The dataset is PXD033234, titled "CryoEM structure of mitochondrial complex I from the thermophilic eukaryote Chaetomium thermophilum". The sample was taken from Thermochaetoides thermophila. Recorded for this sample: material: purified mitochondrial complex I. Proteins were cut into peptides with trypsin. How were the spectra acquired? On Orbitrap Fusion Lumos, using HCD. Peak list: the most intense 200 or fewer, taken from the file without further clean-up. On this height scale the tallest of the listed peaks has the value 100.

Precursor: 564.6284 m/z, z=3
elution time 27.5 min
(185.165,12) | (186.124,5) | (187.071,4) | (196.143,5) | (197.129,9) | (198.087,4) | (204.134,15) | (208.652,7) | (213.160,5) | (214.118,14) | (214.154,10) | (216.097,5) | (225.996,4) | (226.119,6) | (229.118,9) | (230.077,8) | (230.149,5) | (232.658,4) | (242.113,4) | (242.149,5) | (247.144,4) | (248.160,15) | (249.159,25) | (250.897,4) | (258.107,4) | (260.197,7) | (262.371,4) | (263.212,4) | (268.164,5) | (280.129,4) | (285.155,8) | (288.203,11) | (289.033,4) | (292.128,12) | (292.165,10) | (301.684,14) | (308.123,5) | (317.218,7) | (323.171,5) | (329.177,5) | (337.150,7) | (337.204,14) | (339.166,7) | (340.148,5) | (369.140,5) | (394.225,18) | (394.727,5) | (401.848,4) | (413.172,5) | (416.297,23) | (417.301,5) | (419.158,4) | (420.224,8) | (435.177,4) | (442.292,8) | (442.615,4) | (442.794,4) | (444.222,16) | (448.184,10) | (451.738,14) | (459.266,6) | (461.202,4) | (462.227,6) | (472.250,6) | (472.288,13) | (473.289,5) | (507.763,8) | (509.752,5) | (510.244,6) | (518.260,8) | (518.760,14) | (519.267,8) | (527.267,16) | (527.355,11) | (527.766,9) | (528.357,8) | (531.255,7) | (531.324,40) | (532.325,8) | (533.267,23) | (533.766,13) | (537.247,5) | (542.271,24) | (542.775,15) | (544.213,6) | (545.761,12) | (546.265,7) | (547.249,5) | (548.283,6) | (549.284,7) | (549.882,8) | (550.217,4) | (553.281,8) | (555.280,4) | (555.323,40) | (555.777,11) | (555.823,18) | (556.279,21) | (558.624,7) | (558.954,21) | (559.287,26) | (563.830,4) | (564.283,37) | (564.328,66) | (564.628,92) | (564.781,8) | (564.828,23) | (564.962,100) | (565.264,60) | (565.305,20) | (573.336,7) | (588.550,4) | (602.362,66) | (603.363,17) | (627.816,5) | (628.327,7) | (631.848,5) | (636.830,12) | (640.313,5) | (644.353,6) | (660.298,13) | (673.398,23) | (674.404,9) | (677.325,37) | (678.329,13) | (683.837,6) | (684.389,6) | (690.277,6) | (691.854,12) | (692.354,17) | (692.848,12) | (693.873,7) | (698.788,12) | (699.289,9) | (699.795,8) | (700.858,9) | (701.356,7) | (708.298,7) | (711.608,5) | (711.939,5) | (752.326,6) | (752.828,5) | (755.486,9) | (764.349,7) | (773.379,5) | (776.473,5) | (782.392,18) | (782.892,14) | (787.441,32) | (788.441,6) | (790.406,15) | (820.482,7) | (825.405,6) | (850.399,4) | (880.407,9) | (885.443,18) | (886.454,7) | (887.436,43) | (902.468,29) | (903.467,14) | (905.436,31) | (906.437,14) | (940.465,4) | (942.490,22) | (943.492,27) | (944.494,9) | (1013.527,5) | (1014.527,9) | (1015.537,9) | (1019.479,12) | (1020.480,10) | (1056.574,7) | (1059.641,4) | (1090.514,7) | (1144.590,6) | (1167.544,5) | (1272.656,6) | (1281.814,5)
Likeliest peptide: KYQQEIDNAADKLR
Posterior probability: 99%
Chemical formula: C72H118N22O25; Calculated monoisotopic mass: 1690.8638 Da; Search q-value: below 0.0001; Taxon: Chaetomium thermophilum; Precursor neutral mass: 1690.863 Da; Stretches of unproven order: L13-R14
Peak assignments: 187.071 is int. AD | 208.652 is y3^2 | 229.118 is int. ID | 230.077 is int. DN | 258.107 is int. QE | 288.203 is y2 | 292.128 is int. YQ | 292.165 is b2 | 301.684 is y5^2 | 337.204 is y6^2 | 339.166 is b5^2 | 394.225 is y7^2 | 394.727 is y7^2 isotope | 416.297 is y3 | 417.301 is y3 isotope | 420.224 is b3 | 451.738 is y8^2 | 510.244 is b8^2 | 531.255 is b4-NH3 | 531.324 is y4 | 532.325 is y4 isotope | 537.247 is b9-NH3^2 | 545.761 is b9^2 | 546.265 is b9^2 isotope | 548.283 is b4 | 558.624 is parent-H2O^3 | 558.954 is parent-NH3^3 | 559.287 is parent-NH3^3 isotope | 564.628 is parent^3 | 564.962 is parent^3 isotope | 602.362 is y5 | 603.363 is y5 isotope | 636.830 is y11^2 | 660.298 is b5-NH3 | 673.398 is y6 | 674.404 is y6 isotope | 677.325 is b5 | 678.329 is b5 isotope | 691.854 is y12-H2O^2 | 692.354 is y12-H2O^2 isotope | 700.858 is y12^2 | 701.356 is y12^2 isotope | 773.379 is b6-NH3 | 782.392 is y13^2 | 782.892 is y13^2 isotope | 787.441 is y7 | 788.441 is y7 isotope | 790.406 is b6 | 885.443 is y8-NH3 | 902.468 is y8 | 903.467 is y8 isotope | 905.436 is b7 | 906.437 is b7 isotope | 1019.479 is b8 | 1020.480 is b8 isotope | 1090.514 is b9 | 1144.590 is y10 | 1272.656 is y11